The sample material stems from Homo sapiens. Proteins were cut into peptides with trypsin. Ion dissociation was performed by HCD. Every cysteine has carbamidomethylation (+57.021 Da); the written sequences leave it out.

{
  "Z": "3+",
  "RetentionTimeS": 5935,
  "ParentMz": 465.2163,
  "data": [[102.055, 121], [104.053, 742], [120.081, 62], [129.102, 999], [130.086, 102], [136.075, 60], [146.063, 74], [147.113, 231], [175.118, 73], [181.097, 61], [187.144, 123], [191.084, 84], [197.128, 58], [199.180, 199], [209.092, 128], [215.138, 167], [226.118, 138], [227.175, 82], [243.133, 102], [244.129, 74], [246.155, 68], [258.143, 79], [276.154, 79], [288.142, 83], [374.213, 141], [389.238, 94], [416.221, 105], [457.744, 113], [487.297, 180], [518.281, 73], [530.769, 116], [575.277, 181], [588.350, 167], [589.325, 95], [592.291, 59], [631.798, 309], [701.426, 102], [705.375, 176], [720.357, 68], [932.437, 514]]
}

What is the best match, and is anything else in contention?
MSDKPDMAEIEK
Posterior probability: 99%

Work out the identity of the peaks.
102.055 [immonium E]; 104.053 [immonium M]; 129.102 [y1-H2O]; 130.086 [y1-NH3]; 147.113 [y1]; 191.084 [a2]; 258.143 [y2-H2O]; 276.154 [y2]; 389.238 [y3]; 518.281 [y4]; 530.769 [y9 2+]; 631.798 [y11 2+]; 720.357 [y6]; 932.437 [y8]